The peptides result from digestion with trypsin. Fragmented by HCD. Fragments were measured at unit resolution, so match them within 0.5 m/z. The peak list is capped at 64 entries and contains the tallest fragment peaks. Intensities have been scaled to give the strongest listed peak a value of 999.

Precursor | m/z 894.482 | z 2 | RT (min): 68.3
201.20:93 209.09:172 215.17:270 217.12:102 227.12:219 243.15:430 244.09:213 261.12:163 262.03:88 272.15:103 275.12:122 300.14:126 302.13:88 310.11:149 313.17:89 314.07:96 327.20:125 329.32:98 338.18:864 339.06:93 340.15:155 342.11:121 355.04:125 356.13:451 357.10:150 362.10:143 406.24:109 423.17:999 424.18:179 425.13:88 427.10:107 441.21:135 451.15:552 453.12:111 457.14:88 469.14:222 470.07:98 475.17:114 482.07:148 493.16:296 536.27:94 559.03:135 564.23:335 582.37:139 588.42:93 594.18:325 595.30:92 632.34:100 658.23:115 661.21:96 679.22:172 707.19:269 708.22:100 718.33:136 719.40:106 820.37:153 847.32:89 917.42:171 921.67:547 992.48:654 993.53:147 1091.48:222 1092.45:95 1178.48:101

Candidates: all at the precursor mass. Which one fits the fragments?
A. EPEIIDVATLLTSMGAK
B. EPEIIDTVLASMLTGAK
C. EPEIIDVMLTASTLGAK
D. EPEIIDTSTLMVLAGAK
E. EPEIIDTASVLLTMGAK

A, i.e. EPEIIDVATLLTSMGAK. In terms of matched b and y ions, the counts are 13 for A, 7 for B, 7 for C, 6 for D and 7 for E.

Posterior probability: 0.99
Assignments: {"209.09": "b2-H2O", "227.12": "b2", "275.12": "y3", "338.18": "b3-H2O", "356.13": "b3", "357.10": "b3 iso1", "406.24": "y4", "441.21": "a4", "451.15": "b4-H2O", "469.14": "b4", "475.17": "y5-H2O", "493.16": "y5", "564.23": "b5-H2O", "582.37": "b5", "594.18": "y6", "595.30": "y6 iso1", "679.22": "b6-H2O", "707.19": "y7", "708.22": "y7 iso1", "820.37": "y8", "921.67": "y9", "992.48": "y10", "993.53": "y10 iso1", "1091.48": "y11", "1092.45": "y11 iso1"}